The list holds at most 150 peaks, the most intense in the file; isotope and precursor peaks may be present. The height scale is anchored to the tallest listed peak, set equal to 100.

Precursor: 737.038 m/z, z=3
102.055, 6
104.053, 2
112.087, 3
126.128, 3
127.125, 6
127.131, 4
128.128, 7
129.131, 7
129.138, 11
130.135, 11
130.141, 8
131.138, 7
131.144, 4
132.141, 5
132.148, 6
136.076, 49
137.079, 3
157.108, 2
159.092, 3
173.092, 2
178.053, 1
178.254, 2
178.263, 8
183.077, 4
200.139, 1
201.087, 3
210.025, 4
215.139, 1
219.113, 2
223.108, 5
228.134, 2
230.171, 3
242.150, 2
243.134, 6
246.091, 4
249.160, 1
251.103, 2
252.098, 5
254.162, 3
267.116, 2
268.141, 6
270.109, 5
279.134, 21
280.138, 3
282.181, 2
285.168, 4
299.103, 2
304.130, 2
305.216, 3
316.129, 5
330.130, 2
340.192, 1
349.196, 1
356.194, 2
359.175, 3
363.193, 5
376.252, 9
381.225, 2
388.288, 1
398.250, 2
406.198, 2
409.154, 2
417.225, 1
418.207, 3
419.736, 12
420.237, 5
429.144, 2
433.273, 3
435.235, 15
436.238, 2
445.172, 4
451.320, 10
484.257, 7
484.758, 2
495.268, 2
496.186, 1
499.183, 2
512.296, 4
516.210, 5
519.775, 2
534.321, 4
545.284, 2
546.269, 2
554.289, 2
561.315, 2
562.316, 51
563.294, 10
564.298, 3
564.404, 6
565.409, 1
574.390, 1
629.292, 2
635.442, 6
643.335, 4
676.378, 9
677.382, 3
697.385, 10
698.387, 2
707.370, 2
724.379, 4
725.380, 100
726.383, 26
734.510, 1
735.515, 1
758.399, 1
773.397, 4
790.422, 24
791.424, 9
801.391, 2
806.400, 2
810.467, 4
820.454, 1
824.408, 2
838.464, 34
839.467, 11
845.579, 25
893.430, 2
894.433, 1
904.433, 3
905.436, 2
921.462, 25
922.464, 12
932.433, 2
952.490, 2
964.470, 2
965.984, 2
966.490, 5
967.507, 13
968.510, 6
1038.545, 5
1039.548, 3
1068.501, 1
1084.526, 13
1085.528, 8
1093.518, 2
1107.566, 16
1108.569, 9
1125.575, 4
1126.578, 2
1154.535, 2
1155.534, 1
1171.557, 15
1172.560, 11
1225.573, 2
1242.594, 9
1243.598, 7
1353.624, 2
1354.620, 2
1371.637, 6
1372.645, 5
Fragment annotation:
- 279.134: y2
- 435.235: y3
- 563.294: y4
- 676.378: y5
- 790.422: y6
- 921.462: y7
- 1084.526: y8
- 1171.557: y9
- 1242.594: y10
- 1371.637: y11
- 376.252: b1
- 433.273: b2
- 562.316: b3
- 725.380: b4
- 838.464: b5
- 967.507: b6
- 1038.545: b7
- 1125.575: b8
- 965.984: b14^2
- 417.225: y3-18
- 418.207: y3-17
- 545.284: y4-18
- 546.269: y4-17
- 773.397: y6-17
- 904.433: y7-17
- 1154.535: y9-17
- 1225.573: y10-17
- 1353.624: y11-18
- 1354.620: y11-17
- 707.370: b4-18
- 820.454: b5-18
- 1107.566: b8-18
- 534.321: a3
- 697.385: a4
- 810.467: a5
- 173.092: internal EA-28
- 183.077: internal EA-18
- 200.139: internal NL-28
- 201.087: internal EA
- 215.139: internal IE-28
- 223.108: internal SY-28
- 228.134: internal NL
- 242.150: internal LQ
- 243.134: internal IE
- 246.091: internal MN
- 251.103: internal SY
- 254.162: internal RP
- 285.168: internal QR
- 356.194: internal NLQ
- 359.175: internal MNL
- 398.250: internal LQR
- 406.198: internal EYI
- 409.154: internal YMN
- 496.186: internal SYMN
- 512.296: internal NLQR
- 102.055: imm(E)
- 104.053: imm(M)
- 112.087: imm(R-17)
- 136.076: imm(Y)
- 305.216: whole tag
- 126.128: tag reporter
- 127.125: tag reporter
- 127.131: tag reporter
- 128.128: tag reporter
- 129.131: tag reporter
- 129.138: tag reporter
- 130.135: tag reporter
- 130.141: tag reporter
- 131.138: tag reporter
- 131.144: tag reporter
- 132.141: tag reporter
- 132.148: tag reporter
- 137.079: imm(Y)+i
- 280.138: y2+i
- 436.238: y3+i
- 564.298: y4+i
- 677.382: y5+i
- 698.387: a4+i
- 726.383: b4+i
- 791.424: y6+i
- 839.467: b5+i
- 905.436: y7-17+i
- 922.464: y7+i
- 968.510: b6+i
- 1039.548: b7+i
- 1085.528: y8+i
- 1108.569: b8-18+i
- 1126.578: b8+i
- 1155.534: y9-17+i
- 1172.560: y9+i
- 1243.598: y10+i
- 1372.645: y11+i
Possible peptides:
#1 [TMTpro]-AGEYIEASYMNLQRPY (confidence 99%)
Explained intensity: 79%; Bond coverage: 14 of 15; Species: Mus musculus; Order not fixed by the main ion series: P15-Y16

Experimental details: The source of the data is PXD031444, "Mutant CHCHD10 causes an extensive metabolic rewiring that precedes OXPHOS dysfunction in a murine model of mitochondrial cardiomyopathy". Taxonomy: Mus musculus. Proteolysis was carried out with trypsin. The spectra come from Orbitrap Fusion Lumos, and fragmentation was by HCD.